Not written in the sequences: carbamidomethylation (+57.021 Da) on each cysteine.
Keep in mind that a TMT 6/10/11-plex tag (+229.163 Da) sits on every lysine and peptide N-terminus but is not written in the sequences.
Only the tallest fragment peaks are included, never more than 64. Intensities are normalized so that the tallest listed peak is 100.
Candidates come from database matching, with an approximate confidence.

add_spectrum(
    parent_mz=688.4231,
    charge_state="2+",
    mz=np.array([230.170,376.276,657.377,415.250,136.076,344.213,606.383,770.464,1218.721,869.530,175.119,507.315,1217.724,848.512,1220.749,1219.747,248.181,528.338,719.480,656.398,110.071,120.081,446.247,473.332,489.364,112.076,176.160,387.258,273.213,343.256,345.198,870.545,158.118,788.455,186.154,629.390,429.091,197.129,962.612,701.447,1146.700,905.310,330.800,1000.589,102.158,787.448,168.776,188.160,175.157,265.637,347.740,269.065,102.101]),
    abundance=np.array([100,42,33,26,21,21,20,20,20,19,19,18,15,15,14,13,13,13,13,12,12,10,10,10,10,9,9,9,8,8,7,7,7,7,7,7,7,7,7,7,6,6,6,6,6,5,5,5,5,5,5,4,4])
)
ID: NALEIVMK
Confidence: 99%
PTMs: only the fixed ones | Elemental formula: C56[13C]8H112N12[15N]2O16S | Monoisotopic mass: 1374.8311 Da | Error: +0.4 ppm | Intensity explained: 50% | Backbone bonds with an ion: 7 of 7 | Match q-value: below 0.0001 | Protein match: Protein strawberry notch homolog 1 (Sbno1, Q5BJL5) | Protein positions: 920-927 | Measured neutral mass: 1374.832 Da
Fragment assignments: whole tag (230.170) | b1 (344.213) | y1 (376.276) | a2 (387.258) | b2 (415.250) | y2 (507.315) | b3 (528.338) | y3 (606.383) | b4 (657.377) | y4 (719.480) | b5 (770.464) | y5 (848.512) | b6 (869.530)

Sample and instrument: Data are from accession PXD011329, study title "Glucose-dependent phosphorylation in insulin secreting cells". The sample was taken from Rattus norvegicus. The sample: strain: INS-1E; material: cell lysate; medium: Krebs-Ringer bicarbonate HEPES buffer; multiplexed conditions: high glucose 16.7 mM and low glucose 2.5 mM at 5, 30 and 60 min. Enzyme: trypsin. Measured on LTQ Orbitrap Elite.